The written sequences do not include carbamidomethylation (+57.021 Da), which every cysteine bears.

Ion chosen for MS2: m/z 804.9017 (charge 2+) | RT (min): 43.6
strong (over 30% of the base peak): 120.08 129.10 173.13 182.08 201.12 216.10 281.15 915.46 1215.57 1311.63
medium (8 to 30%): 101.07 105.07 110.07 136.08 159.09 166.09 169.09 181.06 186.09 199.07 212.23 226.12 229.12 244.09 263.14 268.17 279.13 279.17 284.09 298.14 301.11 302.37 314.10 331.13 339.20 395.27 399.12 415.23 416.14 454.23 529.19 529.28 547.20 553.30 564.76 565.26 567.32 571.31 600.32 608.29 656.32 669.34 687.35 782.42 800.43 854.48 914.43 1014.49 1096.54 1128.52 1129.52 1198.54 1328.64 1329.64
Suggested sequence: FPAVNASIDGQDIVY (almost certain)
Mods: none; Calculated monoisotopic mass: 1607.7831 Da; Precursor error: +3.5 ppm; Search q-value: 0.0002; Neutral mass: 1607.789 Da
Annotation:
182.08 → y(1)
281.15 → y(2)
415.23 → b(4)
529.28 → b(5)
600.32 → b(6)
687.35 → b(7)
800.43 → b(8)
915.46 → b(9)
1215.57 → b(12)
1328.64 → b(13)
263.14 → y(2)-H2O
669.34 → b(7)-H2O
782.42 → b(8)-H2O
1198.54 → b(12)-NH3
1311.63 → b(13)-NH3
268.17 → internal-PAV
301.11 → internal-DGQ
416.14 → internal-DGQD
101.07 → imm(Q)
120.08 → imm(F)
136.08 → imm(Y)

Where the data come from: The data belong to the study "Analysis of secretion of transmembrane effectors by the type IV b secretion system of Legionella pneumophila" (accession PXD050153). The sample originates from Legionella pneumophila. The study asks how transmembrane-domain effectors of Legionella pneumophila are secreted by the type IVb (Dot/Icm) secretion system. Bacterial crude membranes were separated on a sucrose density gradient into 12 fractions, and fractions were analysed by in-gel digestion and LC-MS/MS to profile effector localisation. Some inner membrane samples were urea-extracted before analysis. Proteolysis was carried out with trypsin. The instrument in this experiment was Q Exactive; ions were fragmented by HCD.